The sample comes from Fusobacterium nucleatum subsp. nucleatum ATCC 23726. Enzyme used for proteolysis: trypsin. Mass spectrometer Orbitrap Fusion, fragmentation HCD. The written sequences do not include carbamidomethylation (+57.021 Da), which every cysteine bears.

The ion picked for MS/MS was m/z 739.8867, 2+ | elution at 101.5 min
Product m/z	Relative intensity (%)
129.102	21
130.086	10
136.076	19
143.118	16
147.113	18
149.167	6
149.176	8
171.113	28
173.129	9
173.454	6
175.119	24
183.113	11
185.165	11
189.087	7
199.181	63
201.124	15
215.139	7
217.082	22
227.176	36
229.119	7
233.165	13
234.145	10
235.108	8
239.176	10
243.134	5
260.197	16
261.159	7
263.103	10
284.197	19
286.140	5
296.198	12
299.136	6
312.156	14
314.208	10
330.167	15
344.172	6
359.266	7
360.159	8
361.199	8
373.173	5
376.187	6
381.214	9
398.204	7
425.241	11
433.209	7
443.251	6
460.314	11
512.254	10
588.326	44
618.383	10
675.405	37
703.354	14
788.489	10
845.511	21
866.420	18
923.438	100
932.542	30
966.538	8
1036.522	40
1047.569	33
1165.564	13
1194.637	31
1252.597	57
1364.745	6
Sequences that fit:
- LLSEIGYDNLWR [0.99]
Precursor error: +1.6 ppm
Bond coverage: 9 of 11
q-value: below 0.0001
Protein: HDIG domain protein (HMPREF0397_0394, D5RB09)
Position in protein: 348-359
Species: Fusobacterium nucleatum
Peak labels:
- imm(Y), 136.08
- internal LS-CO, 173.13
- y1, 175.12
- internal LS-H2O, 183.11
- internal SE-CO, 189.09
- a2, 199.18
- internal LS, 201.12
- internal EI-CO, 215.14
- internal SE, 217.08
- b2, 227.18
- internal EI, 243.13
- b3-H2O, 296.20
- internal LSE-H2O, 312.16
- b3, 314.21
- internal LSE, 330.17
- y2-NH3, 344.17
- y2, 361.20
- b4-H2O, 425.24
- b4, 443.25
- y4, 588.33
- y5, 703.35
- y6, 866.42
- y7, 923.44
- y8, 1036.52
- y9, 1165.56
- y10, 1252.60
Probable second peptide in the scan: IGIFDSGLGGTTVLK [z=2] - y1 147.11, b2 171.11, y2 260.20, b3 284.20, y3 359.27, y4 460.31, y6 618.38, y7 675.41, y8 788.49, y9 845.51, y10 932.54, y11 1047.57, y12 1194.64, y14 1364.75